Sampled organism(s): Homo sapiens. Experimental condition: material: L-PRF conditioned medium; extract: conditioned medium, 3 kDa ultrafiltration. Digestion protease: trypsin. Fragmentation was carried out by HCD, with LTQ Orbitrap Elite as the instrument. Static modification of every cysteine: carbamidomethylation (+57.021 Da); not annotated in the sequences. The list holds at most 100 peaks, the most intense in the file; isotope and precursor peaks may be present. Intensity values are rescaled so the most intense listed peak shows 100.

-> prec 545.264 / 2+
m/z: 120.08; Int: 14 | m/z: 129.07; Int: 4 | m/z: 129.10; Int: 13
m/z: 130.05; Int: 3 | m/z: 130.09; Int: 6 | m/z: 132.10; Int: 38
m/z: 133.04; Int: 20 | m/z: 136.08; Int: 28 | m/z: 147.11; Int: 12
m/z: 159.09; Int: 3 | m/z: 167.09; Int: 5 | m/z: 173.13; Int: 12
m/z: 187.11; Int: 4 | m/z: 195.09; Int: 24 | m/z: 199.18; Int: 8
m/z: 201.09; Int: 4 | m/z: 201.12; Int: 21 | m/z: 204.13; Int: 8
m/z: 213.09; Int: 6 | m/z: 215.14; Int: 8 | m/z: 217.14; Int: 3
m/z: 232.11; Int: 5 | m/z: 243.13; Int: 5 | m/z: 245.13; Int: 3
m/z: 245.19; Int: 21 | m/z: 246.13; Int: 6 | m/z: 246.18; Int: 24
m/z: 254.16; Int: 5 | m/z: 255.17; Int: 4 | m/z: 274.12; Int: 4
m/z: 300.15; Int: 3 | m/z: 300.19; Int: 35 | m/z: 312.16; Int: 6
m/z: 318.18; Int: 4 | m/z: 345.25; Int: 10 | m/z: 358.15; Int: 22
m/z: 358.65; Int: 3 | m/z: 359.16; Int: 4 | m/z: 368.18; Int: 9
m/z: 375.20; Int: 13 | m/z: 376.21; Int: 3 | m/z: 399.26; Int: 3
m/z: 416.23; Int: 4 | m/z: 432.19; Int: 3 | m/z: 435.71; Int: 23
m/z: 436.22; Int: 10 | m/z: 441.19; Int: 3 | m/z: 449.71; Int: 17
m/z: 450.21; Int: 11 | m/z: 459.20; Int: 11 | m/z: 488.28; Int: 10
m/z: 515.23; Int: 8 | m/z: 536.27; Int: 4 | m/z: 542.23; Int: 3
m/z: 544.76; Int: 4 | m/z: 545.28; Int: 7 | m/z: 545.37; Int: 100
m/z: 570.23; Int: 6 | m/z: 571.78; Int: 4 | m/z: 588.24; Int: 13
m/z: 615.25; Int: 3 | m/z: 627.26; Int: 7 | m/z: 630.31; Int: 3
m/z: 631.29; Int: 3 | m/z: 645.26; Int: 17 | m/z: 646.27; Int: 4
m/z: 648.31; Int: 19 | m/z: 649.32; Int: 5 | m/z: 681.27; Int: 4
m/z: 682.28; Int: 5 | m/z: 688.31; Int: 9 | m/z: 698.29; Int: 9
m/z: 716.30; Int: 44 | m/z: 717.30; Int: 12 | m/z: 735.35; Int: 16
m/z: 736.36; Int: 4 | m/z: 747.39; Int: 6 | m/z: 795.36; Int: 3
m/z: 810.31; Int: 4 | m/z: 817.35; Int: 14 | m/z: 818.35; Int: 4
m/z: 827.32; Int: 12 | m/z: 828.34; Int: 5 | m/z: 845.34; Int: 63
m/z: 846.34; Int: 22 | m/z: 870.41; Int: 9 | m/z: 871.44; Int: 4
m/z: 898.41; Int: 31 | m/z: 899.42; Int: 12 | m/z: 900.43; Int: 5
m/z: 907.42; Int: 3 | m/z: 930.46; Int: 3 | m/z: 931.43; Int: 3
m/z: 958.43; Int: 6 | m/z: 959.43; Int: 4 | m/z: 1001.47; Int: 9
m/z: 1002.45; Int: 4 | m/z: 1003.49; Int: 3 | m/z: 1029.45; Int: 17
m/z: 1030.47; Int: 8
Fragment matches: 132.10 [y1 +I] | 245.19 [y2 +L] | 195.09 [b2 +GH] | 358.15 [b3 +Y] | 459.20 [b4 +T] | 588.24 [b5 +E] | 645.26 [b6 +G] | 716.30 [b7 +A] | 845.34 [b8 +E] | 958.43 [b9 +L] | 441.19 [b4-H2O] | 570.23 [b5-H2O] | 627.26 [b6-H2O] | 698.29 [b7-H2O] | 827.32 [b8-H2O] | 167.09 [a2] | 688.31 [a7] | 817.35 [a8] | 359.16 [int(TEGA)] | 136.08 [Imm-Y] | 818.35 [a8 13C] | 846.34 [b8 13C] | 959.43 [b9 13C]
Peptide: GHYTEGAELI
ID confidence: 99%
Modified residues: none
Bond coverage: 8 of 9
Source protein: Tubulin beta-1 chain (TUBB1, Q9H4B7)
Protein positions: 104-113
Species: Homo sapiens
Neutral mass: 1088.513 Da
Specificity: one end was not made by the enzyme